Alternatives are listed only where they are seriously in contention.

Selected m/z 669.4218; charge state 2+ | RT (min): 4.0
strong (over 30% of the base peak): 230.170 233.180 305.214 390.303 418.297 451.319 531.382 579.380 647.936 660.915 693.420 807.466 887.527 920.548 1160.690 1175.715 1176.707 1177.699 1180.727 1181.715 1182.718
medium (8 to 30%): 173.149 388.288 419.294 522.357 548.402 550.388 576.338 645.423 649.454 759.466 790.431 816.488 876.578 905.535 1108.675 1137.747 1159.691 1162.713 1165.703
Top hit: (tmtpro)-LLNNGAK(tmtpro)
Match confidence: very strong
Chemical formula: C47[13C]14H106N12[15N]4O16
Mass error: -2.5 ppm
Backbone bonds with an ion: 6 of 6
Protein: Aldo-keto reductase family 1 member B1 (AKR1B1, P15121)
Protein positions: 6-12
Peptide ends: one end was not made by the enzyme
Residues whose order the peaks leave open: none
Peaks accounted for:
mz,ion
305.214,tag ion
390.303,a1
418.297,b1
451.319,y1
522.357,y2
531.382,b2
579.380,y3
645.423,b3
660.915,precursor-NH3++
693.420,y4
759.466,b4
790.431,y5-NH3
807.466,y5
816.488,b5
887.527,b6
920.548,y6

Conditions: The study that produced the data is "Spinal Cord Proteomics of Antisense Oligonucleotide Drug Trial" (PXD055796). Organism(s): Homo sapiens. Sample details: run type: fraction series; material: spinal cord tissue; extract: high-pH reversed-phase peptide fraction; fraction: 23. Peptides were produced with trypsin as the protease. Peptides were fragmented with HCD and the spectra were recorded on Orbitrap Astral.